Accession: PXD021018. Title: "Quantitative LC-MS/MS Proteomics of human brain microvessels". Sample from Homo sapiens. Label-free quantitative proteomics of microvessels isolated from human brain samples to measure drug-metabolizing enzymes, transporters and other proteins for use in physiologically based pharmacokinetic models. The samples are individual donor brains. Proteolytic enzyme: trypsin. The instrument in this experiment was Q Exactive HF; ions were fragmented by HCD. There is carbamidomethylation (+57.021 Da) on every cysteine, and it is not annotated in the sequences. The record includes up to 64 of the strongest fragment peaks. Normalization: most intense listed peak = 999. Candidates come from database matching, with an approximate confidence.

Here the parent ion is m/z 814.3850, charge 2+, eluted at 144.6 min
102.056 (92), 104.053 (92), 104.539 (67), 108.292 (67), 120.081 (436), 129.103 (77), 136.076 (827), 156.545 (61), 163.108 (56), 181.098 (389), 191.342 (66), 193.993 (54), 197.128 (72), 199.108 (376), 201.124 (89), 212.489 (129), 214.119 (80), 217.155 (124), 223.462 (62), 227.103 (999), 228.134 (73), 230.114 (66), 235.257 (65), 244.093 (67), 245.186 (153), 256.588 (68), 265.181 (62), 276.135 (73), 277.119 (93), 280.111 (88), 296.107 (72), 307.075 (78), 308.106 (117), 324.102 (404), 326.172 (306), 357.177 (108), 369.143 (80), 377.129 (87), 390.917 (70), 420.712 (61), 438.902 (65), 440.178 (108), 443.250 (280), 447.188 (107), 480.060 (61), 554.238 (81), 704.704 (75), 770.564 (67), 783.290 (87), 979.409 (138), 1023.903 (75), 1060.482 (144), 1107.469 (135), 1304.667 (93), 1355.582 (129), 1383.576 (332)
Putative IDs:
1. YCMGDRPVQFEIL, likely
Precursor neutral mass: 1626.755 Da
Fragment annotation: 245.186 (y2), 1304.667 (y11), 324.102 (b2), 783.290 (b6), 979.409 (b8), 1107.469 (b9), 554.238 (b9²⁺), 1383.576 (b11), 296.107 (a2), 1355.582 (a11), 102.056 (imm E), 104.053 (imm M), 120.081 (imm F), 136.076 (imm Y)